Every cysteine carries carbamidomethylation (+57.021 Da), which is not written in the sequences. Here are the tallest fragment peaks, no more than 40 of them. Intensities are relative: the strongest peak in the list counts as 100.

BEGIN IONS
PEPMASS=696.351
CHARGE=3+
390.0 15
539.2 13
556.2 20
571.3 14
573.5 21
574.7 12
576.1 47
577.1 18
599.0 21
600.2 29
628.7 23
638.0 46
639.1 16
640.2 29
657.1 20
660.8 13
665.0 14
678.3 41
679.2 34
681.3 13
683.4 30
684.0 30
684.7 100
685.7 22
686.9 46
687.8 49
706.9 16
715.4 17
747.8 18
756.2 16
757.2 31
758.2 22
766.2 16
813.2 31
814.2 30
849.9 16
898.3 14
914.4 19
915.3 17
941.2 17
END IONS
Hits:
- AGISNLTGVQGATNVQGEDQK	probable, 90%
Chemical formula: C85H143N27O34
Monoisotopic mass: 2086.0291 Da
Share of listed intensity explained: 33%
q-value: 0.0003
Interpreted peaks: 687.8 [y13^2], 576.1 [y5], 638.0 [y12^2], 813.2 [b9], 683.4 [b15-H2O^2], 640.2 [b7-NH3], 573.5 [y11^2], 556.2 [b6], 577.1 [y5 M+1], 766.2 [y15^2], 756.2 [b16^2], 390.0 [y3]

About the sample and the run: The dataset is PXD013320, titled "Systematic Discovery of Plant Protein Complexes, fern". Taxonomy: Ceratopteris richardii. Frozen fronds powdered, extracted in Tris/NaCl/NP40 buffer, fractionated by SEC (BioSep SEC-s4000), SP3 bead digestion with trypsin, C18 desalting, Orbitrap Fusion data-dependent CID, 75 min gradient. Recorded for this sample: run type: fraction series; material: frond extract; extract: native extract, size exclusion chromatography. Protein cleavage by trypsin. What were the spectra measured on? Orbitrap Fusion. The fragment scans are low resolution (about ±0.5 m/z).